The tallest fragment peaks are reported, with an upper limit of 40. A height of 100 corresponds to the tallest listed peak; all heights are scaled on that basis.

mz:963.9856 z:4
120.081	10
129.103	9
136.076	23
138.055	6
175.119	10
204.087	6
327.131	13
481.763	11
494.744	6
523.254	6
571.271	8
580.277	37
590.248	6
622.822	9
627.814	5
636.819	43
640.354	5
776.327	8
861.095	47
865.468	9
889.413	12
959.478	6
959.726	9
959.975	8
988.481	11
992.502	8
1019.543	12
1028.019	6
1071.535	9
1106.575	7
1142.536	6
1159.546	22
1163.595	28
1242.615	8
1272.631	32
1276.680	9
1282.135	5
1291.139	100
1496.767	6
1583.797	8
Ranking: unknown
Precursor neutral mass: 3851.913 Da

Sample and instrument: The origin of the sample is Bombyx mori. Sample details: extract: HILIC glycopeptide enrichment, trypsin in-solution digest. Digestion enzyme: trypsin. The instrument in this experiment was Q Exactive HF; ions were fragmented by HCD.